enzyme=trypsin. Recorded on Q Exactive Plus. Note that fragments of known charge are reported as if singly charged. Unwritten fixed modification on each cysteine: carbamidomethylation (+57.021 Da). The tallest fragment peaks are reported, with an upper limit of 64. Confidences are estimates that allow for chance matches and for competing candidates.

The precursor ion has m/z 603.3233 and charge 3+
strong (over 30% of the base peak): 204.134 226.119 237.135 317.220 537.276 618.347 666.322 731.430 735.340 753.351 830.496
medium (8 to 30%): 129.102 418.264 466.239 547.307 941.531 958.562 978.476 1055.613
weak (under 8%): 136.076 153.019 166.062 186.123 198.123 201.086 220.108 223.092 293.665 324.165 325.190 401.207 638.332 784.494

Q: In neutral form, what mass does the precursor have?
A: Taking the proton mass 1.00728 off the m/z and then multiplying by 3 gives 1806.948 Da.

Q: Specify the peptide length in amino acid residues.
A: 18 residues long.

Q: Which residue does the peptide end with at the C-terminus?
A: Lysine, i.e. K.

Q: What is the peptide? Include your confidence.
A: VHSAAAESPQVLAETLGK (confident)

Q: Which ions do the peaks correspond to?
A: y(2) (204.134), y(3) (317.220), y(4) (418.264), y(5) (547.307), y(6) (618.347), y(7) (731.430), y(8) (830.496), y(9) (958.562), y(10) (1055.613), b(2) (237.135), b(3) (324.165), b(5) (466.239), b(6) (537.276), b(7) (666.322), b(8) (753.351), b(10) (978.476), y(1)-H2O (129.102), y(2)-H2O (186.123), y(9)-NH3 (941.531), b(8)-H2O (735.340), int PQ-CO (198.123), int AE (201.086), int PQ (226.119), int PQV (325.190)

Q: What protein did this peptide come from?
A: Uncharacterized protein (NVIE_012550, A0A060HIZ1), residues 97 to 114.